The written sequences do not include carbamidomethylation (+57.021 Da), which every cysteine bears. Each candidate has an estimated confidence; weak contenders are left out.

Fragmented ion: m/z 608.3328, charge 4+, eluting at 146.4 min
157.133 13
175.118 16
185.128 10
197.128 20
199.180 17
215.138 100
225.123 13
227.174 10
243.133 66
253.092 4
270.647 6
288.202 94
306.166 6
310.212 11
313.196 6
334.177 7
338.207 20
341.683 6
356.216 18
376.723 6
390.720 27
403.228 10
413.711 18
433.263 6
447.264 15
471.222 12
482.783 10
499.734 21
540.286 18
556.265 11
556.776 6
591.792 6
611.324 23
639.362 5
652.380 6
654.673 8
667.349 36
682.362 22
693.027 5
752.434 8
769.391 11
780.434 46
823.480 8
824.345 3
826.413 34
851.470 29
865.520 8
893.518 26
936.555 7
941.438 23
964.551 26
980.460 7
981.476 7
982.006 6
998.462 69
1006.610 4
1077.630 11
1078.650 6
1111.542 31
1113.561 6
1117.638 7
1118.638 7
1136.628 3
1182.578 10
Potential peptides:
1. ELILGVRPEQIALGDGSAAHDLR - 99%
PTMs: none
Precursor mass error: -0.2 ppm
Share of listed intensity explained: 66%
From protein: Probable ATP-binding component of ABC transporter (PA3187, Q9HZ51)
Residues: 281-303
Measured neutral mass: 2429.302 Da
Fragment matches: internal IA-CO = 157.133; y1+ = 175.118; internal IA = 185.128; internal LI-CO = 199.180; a2+ = 215.138; b2-H2O+ = 225.123; internal LI = 227.174; b2+ = 243.133; internal HD = 253.092; y4++ = 270.647; y2+ = 288.202; y5++ = 306.166; internal GVR = 313.196; b3-H2O+ = 338.207; y6++ = 341.683; b3+ = 356.216; y3+ = 403.228; y8++ = 413.711; y9++ = 471.222; y10++ = 499.734; y4+ = 540.286; y12++ = 591.792; y5+ = 611.324; y19+++ = 654.673; y6+ = 682.362; y7+ = 769.391; y8+ = 826.413; y9+ = 941.438; y10+ = 998.462; y11+ = 1111.542; b10-H2O+ = 1117.638; b10-H2O+ isotope = 1118.638; y12+ = 1182.578

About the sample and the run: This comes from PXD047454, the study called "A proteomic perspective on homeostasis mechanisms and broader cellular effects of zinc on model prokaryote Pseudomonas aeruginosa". This sample is of Pseudomonas aeruginosa PAO1 origin. Recorded for this sample: material: cells; medium: M9 minimal medium; time: 16 h (mid-log phase). Cleavage enzyme: trypsin. The data come from Q Exactive.